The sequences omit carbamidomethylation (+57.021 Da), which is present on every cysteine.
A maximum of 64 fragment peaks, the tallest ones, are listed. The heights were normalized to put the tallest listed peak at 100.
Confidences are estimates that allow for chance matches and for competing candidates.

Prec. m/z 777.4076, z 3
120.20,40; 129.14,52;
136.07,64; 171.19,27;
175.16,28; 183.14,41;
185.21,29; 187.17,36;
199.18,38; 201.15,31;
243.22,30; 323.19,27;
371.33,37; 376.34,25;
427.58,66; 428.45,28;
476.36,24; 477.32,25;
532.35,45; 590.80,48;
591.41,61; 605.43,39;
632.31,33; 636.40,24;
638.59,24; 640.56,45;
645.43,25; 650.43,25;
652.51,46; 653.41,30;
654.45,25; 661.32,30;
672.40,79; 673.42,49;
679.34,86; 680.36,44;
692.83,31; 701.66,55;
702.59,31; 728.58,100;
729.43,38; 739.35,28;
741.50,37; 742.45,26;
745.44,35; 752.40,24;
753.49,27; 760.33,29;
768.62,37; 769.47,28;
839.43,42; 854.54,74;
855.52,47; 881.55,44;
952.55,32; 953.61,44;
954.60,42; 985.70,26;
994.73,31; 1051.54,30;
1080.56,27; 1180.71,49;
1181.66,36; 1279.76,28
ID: no confident match
Precursor neutral mass: 2329.201 Da

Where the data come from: This sample is of Homo sapiens origin. The sample: material: fresh frozen brain tissue; clinical group: normal brain. Spectrometer: Orbitrap Fusion Lumos. Low-resolution MS/MS; allow 0.5 m/z on fragment masses.